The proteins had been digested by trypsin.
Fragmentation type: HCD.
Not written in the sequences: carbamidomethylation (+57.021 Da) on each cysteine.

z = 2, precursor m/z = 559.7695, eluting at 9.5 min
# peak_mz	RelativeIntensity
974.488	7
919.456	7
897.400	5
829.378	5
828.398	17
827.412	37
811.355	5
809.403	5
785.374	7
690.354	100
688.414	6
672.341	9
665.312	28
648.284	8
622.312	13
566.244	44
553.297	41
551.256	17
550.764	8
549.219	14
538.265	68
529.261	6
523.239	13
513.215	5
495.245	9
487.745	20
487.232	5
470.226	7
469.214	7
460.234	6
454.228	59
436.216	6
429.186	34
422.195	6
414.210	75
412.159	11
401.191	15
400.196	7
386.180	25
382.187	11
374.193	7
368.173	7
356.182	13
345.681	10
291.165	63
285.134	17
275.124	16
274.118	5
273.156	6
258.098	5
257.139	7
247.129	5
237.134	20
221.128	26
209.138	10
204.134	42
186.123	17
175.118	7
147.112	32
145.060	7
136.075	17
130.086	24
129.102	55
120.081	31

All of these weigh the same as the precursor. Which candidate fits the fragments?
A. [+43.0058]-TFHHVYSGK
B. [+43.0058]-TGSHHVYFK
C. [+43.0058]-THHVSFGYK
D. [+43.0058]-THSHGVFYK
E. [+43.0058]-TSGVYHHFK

Which one? A, [+43.0058]-TFHHVYSGK. Number of matched b and y ions: 15 for A, 4 for B, 4 for C, 4 for D and 5 for E.

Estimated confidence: 99%
Annotation: 120.08 = imm. F | 129.10 = y1-H2O | 130.09 = y1-NH3 | 136.08 = imm. Y | 145.06 = b1 | 147.11 = y1 | 186.12 = y2-H2O | 204.13 = y2 | 209.14 = internal-HV-CO | 237.13 = internal-HV | 247.13 = internal-HH-CO | 257.14 = internal-FH-CO | 273.16 = y3-H2O | 274.12 = b2-H2O | 275.12 = internal-HH | 285.13 = internal-FH | 291.17 = y3 | 345.68 = y6++ | 374.19 = internal-HHV | 400.20 = internal-HVY | 401.19 = a3 | 414.21 = y7++ | 422.20 = internal-FHH | 429.19 = b3 | 436.22 = y4-H2O | 454.23 = y4 | 487.23 = internal-HVYS | 487.75 = y8++ | 550.76 = p-H2O++ | 551.26 = p-NH3++ | 553.30 = y5 | 566.24 = b4 | 665.31 = b5 | 672.34 = y6-H2O | 690.35 = y6 | 809.40 = y7-H2O | 827.41 = y7 | 897.40 = b7-H2O | 974.49 = y8